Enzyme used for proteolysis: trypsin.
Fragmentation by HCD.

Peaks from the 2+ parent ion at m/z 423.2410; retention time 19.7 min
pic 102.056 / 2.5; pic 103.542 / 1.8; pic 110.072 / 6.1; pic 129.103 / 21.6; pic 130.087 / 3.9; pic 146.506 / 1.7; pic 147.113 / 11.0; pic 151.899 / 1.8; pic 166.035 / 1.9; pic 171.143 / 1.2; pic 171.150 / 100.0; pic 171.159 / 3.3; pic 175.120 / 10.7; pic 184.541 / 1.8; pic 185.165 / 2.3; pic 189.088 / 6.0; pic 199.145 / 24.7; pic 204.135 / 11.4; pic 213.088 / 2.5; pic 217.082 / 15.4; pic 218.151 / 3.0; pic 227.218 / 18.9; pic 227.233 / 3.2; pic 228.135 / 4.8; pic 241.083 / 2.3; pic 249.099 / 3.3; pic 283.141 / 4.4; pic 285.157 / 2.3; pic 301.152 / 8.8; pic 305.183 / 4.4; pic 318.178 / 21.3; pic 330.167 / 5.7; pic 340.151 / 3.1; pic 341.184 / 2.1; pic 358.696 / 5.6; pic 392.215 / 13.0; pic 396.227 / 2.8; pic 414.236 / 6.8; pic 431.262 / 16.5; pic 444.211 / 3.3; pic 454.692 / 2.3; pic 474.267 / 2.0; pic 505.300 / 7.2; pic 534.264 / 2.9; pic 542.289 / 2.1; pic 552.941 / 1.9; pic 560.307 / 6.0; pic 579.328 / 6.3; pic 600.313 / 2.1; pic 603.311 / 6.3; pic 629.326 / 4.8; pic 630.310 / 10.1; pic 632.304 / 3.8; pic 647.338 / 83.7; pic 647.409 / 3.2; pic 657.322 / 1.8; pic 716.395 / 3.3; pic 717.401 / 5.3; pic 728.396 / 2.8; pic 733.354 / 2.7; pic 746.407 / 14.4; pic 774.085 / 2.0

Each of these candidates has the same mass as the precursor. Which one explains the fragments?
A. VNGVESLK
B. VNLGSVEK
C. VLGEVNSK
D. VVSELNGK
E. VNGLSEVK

Final answer: D, VVSELNGK.

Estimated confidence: 0.99
Assigned peaks: 171.150 -> a_2, 647.338 -> y_6, 199.145 -> b_2, 129.103 -> y_1-H2O, 318.178 -> y_3, 431.262 -> y_4, 217.082 -> internal SE, 746.407 -> y_7, 204.135 -> y_2, 147.113 -> y_1, 630.310 -> y_6-NH3, 301.152 -> y_3-NH3, 414.236 -> precursor-H2O^2, 189.088 -> internal SE-CO, 560.307 -> y_5, 330.167 -> internal SEL, 228.135 -> internal LN, 629.326 -> y_6-H2O, 130.087 -> y_1-NH3, 444.211 -> internal SELN, 728.396 -> y_7-H2O, 102.056 -> immonium E, 285.157 -> internal LNG